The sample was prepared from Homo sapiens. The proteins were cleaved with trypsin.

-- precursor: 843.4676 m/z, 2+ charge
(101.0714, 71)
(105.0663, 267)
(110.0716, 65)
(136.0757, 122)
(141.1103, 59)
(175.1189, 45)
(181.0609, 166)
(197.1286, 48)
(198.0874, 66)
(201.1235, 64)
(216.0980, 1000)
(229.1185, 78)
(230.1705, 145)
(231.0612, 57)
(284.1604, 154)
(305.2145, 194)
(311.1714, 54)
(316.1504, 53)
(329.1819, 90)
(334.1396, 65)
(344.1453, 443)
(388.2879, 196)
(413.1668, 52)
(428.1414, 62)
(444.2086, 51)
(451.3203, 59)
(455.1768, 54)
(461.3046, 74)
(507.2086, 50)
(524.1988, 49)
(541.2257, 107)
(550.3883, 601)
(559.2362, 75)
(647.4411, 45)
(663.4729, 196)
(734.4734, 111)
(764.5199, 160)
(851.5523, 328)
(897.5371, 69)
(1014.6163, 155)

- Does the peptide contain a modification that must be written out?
  Yes, as follows: a TMTpro tag on K11.

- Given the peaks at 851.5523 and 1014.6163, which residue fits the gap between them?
  They sit 163.0640 apart, and that matches tyrosine (Y) (residue mass 163.0633).

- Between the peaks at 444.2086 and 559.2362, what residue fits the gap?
  Gap of 115.0276 observed, consistent with residue mass 115.0269 for aspartate (D).

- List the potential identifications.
  SQIDDLYSTIK(tmtpro)V (confident, 99%)

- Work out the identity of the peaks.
  - imm Q, 101.0714
- imm Y, 136.0757
- b2-H2O, 198.0874
- internal ID-CO, 201.1235
- b2, 216.0980
- internal ID, 229.1185
- internal DD, 231.0612
- tag ion, 305.2145
- b3-H2O, 311.1714
- b3, 329.1819
- internal IDD, 344.1453
- b4, 444.2086
- internal DDLY, 507.2086
- b5-H2O, 541.2257
- y2, 550.3883
- b5, 559.2362
- internal TIK(tmtpro), 647.4411
- y3, 663.4729
- internal STIK(tmtpro), 734.4734
- y4, 764.5199
- y5, 851.5523
- y6, 1014.6163

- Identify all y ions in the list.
  y2, y3, y4, y5 and y6.